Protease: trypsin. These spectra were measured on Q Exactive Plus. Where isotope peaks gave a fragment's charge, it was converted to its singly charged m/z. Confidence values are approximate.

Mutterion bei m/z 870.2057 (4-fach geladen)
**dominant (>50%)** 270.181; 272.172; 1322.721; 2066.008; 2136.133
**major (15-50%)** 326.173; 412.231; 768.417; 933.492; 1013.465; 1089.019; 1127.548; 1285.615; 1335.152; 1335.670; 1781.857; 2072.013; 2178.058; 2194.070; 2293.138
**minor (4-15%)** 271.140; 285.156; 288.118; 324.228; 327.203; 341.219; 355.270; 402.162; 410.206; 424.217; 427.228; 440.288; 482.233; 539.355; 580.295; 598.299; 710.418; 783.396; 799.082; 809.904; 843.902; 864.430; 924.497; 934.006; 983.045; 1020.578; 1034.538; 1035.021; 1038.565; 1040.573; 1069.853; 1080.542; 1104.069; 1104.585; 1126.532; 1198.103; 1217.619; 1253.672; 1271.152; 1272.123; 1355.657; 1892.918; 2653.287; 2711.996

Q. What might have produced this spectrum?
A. VAVIGVGNVGATFVQGVQYYSDSKNGVGLWHQK
ID confidence: 99%

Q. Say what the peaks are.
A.
412.231 → y3
598.299 → y4
768.417 → y6
924.497 → y8
1038.565 → y9
1253.672 → y11
809.904 → y14(2+)
1781.857 → y15
2066.008 → y18
2194.070 → y19
2293.138 → y20
1335.152 → y24(2+)
270.181 → b3
440.288 → b5
539.355 → b6
710.418 → b8
580.295 → y4-H2O
1892.918 → y16-NH3
1089.019 → y19-NH3(2+)
1020.578 → b12-H2O
271.140 → internal-VGN
285.156 → internal-VQG
327.203 → internal-IGVG
341.219 → internal-AVIG

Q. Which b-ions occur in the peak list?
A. b3, b5, b6 and b8.

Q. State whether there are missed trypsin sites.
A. 1: after K24.